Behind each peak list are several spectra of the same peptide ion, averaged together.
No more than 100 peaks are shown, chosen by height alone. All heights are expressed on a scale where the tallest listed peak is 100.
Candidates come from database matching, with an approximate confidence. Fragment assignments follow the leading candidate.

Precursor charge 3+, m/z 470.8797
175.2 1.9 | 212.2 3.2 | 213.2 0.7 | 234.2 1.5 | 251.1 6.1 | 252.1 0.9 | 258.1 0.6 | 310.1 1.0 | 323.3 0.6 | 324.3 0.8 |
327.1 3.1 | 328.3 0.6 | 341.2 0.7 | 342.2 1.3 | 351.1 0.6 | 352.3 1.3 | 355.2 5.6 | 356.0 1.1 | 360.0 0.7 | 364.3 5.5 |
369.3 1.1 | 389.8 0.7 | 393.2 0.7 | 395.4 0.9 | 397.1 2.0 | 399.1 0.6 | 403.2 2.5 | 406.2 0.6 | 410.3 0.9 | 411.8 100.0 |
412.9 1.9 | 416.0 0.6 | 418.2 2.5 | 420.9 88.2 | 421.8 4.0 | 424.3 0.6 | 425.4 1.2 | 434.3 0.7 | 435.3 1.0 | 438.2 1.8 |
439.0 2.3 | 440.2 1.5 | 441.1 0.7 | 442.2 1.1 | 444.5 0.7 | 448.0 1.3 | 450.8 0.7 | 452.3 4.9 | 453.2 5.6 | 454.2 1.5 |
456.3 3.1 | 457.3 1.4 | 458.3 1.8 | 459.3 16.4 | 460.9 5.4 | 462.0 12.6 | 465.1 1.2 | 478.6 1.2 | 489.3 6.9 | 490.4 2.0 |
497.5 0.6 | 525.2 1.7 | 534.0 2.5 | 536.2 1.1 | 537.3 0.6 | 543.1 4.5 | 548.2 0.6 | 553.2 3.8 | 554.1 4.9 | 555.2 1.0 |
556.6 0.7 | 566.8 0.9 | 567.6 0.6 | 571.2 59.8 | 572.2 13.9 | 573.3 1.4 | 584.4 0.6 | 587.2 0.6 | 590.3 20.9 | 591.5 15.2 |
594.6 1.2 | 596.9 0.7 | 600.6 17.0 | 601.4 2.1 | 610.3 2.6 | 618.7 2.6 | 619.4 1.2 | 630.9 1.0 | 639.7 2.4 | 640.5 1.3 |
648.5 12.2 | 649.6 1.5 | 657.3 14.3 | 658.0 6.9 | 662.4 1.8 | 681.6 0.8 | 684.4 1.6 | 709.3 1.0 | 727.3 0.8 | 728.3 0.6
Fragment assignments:
b2 212.2
b3 327.1
y6 2+ 364.3
y3 418.2
y7 2+ 420.9
b4 456.3
b8 2+ 462.0
y4 489.3
y4 isotope 490.4
b5-H2O 553.2
b5 571.2
b5 isotope 572.2
y5 590.3
y10 2+ 600.6
b11 2+ 618.7
y11-H2O 2+ 648.5
y11 2+ 657.3
Rank 1: PNDEDIHTANER
How sure: secure
PTMs: none
Molecular formula: C56H87N19O24
Calculated mass: 1409.6171 Da
Bond coverage: 10 of 11
Source protein: Argininosuccinate lyase (Asl, P20673)
Protein's organism: Rattus norvegicus
Order not fixed by the main ion series: N10-E11

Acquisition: Sample species: Rattus norvegicus. The fragments were produced by CID. The fragment scans are low resolution (about ±0.5 m/z).